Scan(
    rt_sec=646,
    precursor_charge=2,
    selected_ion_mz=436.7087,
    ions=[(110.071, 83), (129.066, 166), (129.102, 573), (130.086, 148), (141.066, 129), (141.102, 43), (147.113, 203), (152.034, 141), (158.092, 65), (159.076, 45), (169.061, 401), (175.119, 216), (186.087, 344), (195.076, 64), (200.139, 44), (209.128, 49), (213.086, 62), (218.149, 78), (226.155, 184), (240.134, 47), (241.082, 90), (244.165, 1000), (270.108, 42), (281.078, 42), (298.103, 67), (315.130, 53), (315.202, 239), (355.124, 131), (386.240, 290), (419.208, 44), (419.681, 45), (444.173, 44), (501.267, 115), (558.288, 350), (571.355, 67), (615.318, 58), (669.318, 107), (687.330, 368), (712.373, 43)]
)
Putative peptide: GQEGDAAPK
Assignment confidence: 99%
Precursor error: -0.8 ppm; Cleavages seen: 7 of 8; From protein: Periaxin (PRX, Q9BXM0); Observed mass: 871.403 Da
Labelled peaks: {"y1-H2O": 129.102, "y1-NH3": 130.086, "y1": 147.113, "a2": 158.092, "b2-NH3": 169.061, "b2": 186.087, "y2-H2O": 226.155, "internal-AAP": 240.134, "y2": 244.165, "b3-NH3": 298.103, "b3": 315.130, "y3": 315.202, "b4-NH3": 355.124, "y4": 386.240, "y5": 501.267, "y6": 558.288, "y7-H2O": 669.318, "y7": 687.330}

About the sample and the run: This sample is of Homo sapiens origin. Sample conditions: clinical group: histologically normal; time: adult; material: spinal cord; extract: SDS-PAGE gel protein fractionation; method: gel fractionation, LTQ Orbitrap Elite; fraction: 04. Protease for the digest: trypsin. Fragmentation was carried out by HCD.